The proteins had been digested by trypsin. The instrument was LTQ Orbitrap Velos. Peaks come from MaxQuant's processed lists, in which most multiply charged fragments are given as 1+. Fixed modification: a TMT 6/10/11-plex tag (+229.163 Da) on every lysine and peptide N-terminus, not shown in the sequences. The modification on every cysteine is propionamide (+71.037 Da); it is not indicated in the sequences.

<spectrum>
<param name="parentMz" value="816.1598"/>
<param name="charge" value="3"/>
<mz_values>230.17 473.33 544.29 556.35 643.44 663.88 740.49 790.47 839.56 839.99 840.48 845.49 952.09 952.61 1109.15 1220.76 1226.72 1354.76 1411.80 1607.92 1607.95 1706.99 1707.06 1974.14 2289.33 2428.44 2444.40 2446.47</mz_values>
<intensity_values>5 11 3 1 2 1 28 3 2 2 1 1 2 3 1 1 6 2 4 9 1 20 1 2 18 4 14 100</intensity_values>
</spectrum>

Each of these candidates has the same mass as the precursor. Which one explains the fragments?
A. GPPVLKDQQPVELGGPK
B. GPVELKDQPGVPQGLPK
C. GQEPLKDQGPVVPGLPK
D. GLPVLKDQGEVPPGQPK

GQEPLKDQGPVVPGLPK (C).

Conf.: firm, 99%
Identified fragments: 473.33 = y(2) +PK | 643.44 = y(4) +GL | 740.49 = y(5) +P | 839.56 = y(6) +V | 1220.76 = y(10) | 952.09 = y(14)^2+ | 544.29 = b(3) +GQE | 556.35 = b(6)^2+ +PLK | 1226.72 = b(7) +D | 1354.76 = b(8) +Q | 1411.80 = b(9) +G | 1607.92 = b(11) +PV | 1706.99 = b(12) +V | 1974.14 = b(15) +PGL | 845.49 = b(12)-17^2+ | 2446.47 = prec | 230.17 = cleaved tag